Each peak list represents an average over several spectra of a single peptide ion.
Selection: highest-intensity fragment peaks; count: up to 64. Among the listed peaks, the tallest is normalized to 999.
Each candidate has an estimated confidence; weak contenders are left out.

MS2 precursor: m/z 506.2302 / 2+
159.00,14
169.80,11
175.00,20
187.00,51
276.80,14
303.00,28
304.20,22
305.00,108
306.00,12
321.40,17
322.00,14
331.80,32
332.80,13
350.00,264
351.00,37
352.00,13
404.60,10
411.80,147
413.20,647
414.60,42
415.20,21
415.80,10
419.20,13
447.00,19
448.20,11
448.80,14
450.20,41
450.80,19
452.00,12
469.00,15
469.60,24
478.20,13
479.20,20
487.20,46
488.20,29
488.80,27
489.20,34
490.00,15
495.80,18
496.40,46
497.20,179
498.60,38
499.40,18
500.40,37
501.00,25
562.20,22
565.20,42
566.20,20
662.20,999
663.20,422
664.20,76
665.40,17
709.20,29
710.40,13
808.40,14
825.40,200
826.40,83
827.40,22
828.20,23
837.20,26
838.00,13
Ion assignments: 175.00 y1, 303.00 y2, 450.20 y3, 565.20 y4, 662.20 y5, 825.40 y6, 413.20 y6++, 187.00 b2, 350.00 b3, 562.20 b5, 709.20 b6, 837.20 b7, 497.20 precursor-H2O++, 351.00 b3 M+1, 566.20 y4 M+1, 663.20 y5 M+1, 826.40 y6 M+1
Peptide: GEYPDFQR (very high, 99%)
PTMs: none; Formula: C45H62N12O15; Protein match: Gamma-crystallin N-A (crygna, Q5XTN8); Position in protein: 67-74; Organism: Danio rerio; Residues whose order the peaks leave open: G1-E2

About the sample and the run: Sampled organism(s): Danio rerio. For these spectra the fragmentation method was CID. Fragment tolerance: 0.5 m/z.